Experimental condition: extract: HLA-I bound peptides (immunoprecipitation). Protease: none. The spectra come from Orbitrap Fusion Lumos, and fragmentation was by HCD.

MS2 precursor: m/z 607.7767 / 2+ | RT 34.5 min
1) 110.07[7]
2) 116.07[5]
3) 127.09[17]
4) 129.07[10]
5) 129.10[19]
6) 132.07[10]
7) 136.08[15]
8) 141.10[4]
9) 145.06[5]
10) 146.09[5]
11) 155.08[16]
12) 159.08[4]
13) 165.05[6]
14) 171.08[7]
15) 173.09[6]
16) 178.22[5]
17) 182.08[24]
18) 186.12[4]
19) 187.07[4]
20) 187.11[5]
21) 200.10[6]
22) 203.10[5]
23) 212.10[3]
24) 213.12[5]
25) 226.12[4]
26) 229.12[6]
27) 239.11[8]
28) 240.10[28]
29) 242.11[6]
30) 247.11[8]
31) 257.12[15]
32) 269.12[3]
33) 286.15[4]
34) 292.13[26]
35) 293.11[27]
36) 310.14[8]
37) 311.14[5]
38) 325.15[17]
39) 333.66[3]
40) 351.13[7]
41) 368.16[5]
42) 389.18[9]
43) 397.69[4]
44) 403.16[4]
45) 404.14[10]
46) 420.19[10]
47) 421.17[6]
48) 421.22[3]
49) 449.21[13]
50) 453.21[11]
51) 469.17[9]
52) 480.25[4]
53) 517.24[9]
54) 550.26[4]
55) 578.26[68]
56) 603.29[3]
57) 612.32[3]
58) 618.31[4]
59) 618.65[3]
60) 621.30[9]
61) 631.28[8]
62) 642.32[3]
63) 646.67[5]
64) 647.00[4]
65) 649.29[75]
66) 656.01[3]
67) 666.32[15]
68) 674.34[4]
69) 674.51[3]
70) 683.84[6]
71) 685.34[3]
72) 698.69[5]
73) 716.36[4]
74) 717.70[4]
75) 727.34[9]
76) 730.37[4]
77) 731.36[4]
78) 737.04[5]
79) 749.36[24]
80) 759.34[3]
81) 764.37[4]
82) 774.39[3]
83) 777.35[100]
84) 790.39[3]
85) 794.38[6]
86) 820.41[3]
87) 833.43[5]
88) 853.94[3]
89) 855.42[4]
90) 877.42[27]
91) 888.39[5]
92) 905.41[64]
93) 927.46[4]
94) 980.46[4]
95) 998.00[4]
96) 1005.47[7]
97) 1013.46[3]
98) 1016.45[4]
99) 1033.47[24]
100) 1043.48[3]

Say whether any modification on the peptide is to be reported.
No, there is none to report.

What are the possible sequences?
{"REYEAQQQY": 0.99}

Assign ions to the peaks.
- 136.08: Y immonium
- 182.08: y1
- 200.10: AQ internal
- 257.12: QQ internal
- 269.12: b2-NH3
- 286.15: b2
- 292.13: y2-H2O
- 293.11: y2-NH3
- 310.14: y2
- 325.15: b5++
- 389.18: b6++
- 420.19: y3-H2O
- 421.17: y3-NH3
- 421.22: a3
- 449.21: b3
- 453.21: b7++
- 517.24: b8++
- 550.26: a4
- 578.26: b4
- 621.30: a5
- 631.28: b5-H2O
- 649.29: b5
- 749.36: a6
- 759.34: b6-H2O
- 777.35: b6
- 877.42: a7
- 888.39: b7-NH3
- 905.41: b7
- 1005.47: a8
- 1016.45: b8-NH3
- 1033.47: b8

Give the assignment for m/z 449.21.
The m/z 449.21 peak is b3, meaning the first 3 residues (REY), charge 1+.

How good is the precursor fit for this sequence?
The calculated value is m/z 607.7755, and the resulting error is +2.0 ppm.

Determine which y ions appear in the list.
y1 and y2.

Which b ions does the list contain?
b2, b3, b4, b5, b6, b7 and b8.